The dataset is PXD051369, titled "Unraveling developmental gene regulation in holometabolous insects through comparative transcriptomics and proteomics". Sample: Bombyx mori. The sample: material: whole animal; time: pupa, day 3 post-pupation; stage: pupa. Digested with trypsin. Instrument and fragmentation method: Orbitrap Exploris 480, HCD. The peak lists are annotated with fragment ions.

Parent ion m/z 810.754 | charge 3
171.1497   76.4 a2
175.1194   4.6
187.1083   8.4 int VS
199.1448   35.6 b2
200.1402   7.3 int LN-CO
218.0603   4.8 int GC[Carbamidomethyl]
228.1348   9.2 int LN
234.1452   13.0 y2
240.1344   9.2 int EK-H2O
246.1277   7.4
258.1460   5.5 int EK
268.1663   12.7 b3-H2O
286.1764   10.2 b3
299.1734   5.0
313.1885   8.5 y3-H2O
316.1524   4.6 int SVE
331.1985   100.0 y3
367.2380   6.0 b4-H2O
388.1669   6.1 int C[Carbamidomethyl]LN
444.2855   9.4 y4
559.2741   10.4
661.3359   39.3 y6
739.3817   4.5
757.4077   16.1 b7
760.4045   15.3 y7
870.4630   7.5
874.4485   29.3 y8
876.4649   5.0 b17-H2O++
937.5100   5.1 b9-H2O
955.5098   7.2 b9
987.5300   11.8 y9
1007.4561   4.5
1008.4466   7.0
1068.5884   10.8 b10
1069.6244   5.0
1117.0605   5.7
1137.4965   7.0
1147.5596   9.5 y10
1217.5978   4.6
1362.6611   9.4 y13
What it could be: {"VVSVEKDPTLGGTC[Carbamidomethyl]LNVGC[Carbamidomethyl]IPSK": "99%"}
Modifications: carbamidomethylation on C14 and carbamidomethylation on C19
Chemical formula: C103H176N28O35S2
Bond coverage: 13 of 22
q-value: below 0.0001
Precursor neutral mass: 2429.240 Da